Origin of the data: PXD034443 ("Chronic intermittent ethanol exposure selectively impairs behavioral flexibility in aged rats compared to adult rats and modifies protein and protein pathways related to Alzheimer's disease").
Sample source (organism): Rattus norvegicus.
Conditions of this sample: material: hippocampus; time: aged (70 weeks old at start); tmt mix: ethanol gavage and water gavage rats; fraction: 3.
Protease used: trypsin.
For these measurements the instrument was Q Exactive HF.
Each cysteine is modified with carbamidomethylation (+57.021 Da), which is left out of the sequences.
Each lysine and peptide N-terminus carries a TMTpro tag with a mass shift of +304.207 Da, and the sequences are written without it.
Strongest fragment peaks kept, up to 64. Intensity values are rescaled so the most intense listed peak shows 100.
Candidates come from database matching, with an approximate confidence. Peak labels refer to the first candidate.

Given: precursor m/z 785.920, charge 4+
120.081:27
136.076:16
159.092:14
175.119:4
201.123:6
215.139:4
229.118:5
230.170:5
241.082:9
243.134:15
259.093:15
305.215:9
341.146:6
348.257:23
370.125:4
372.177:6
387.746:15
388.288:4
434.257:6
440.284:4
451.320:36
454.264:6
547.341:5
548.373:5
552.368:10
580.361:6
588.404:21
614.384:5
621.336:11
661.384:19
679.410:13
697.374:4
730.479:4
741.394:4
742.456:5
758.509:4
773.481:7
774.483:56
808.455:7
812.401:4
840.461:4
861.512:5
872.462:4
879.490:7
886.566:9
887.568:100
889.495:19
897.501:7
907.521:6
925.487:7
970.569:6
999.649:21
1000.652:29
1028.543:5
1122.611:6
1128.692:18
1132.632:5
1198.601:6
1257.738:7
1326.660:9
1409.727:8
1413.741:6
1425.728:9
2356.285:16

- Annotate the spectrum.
  175.12: y(1)
305.22: tag ion
434.26: b(1)
547.34: b(2)
661.38: b(3)
697.37: y(6)
812.40: y(7)
872.46: b(5)-NH3
889.50: b(5)
925.49: y(8)
1198.60: y(10)
1326.66: y(11)
1425.73: y(12)

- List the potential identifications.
  ELNIDVADVESLLVQCILDNTIHGR (99%)

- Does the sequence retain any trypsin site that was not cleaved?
  None present.

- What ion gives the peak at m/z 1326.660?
  m/z: 1326.660 | Ion: y(11) | Description: the last 11 residues (QCILDNTIHGR), charge 1+

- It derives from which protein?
  COP9 signalosome complex subunit 2 (Cops2, P61203), residues 377 to 401.

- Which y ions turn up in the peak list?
  y1, y6, y7, y8, y10, y11 and y12.